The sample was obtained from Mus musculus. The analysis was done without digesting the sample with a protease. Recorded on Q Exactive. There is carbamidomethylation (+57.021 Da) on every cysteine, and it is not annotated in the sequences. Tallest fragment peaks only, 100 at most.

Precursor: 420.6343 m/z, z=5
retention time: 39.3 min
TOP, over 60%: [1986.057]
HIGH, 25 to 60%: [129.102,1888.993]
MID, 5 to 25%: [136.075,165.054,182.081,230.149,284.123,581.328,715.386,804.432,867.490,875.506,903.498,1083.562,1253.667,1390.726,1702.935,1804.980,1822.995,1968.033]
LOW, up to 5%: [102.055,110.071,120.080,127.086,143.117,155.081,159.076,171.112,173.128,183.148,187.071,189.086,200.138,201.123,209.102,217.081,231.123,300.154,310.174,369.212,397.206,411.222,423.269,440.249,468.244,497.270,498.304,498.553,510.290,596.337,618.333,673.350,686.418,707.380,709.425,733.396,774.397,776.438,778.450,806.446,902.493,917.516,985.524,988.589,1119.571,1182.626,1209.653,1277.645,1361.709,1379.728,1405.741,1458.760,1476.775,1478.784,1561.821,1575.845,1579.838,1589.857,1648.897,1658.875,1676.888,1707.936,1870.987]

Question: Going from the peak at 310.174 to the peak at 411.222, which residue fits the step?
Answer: The separation is 101.048, consistent with threonine (T) at residue mass 101.048.

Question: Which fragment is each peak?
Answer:
y1 +Y	182.081
y2 +K	310.174
y3 +T	411.222
y8	867.490
y10 +SE	1083.562
y11 +V	1182.626
y12 +A	1253.667
y16	1702.935
y18 +GE	1888.993
y19 +P	1986.057
b4	397.206
b5 +L	510.290
b6 +A	581.328
b7 +K	709.425
b9 +HA	917.516
b14	1390.726
b16 +KA	1589.857
y12-H2O 2+	618.333
y18-H2O	1870.987
y19-H2O	1968.033
a2	183.148
a4	369.212
int(PG-CO)	127.086
int(AV-CO)	143.117
int(PG)	155.081
int(GT)	159.076
int(AV)	171.112
int(VT-CO)	173.128
int(GE)	187.071
int(SE-CO)	189.086
int(AK)	200.138
int(VT)	201.123
int(HA)	209.102
int(SE)	217.081
int(TK)	230.149
int(PGE)	284.123
int(GEL)	300.154
int(PGELA)	468.244
int(PGELAK)	596.337
E immonium	102.055
H immonium	110.071
Y immonium	136.075

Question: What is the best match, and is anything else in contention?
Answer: LPGELAKHAVSEGTKAVTKY (99%)

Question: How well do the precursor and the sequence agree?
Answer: The theoretical value, m/z 420.6357, yields a relative error of -3.4 ppm.

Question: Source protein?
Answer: H2B.U histone 2 (H2bu2, Q9D2U9), residues 103 to 122 (other genes whose proteins hold it: 14).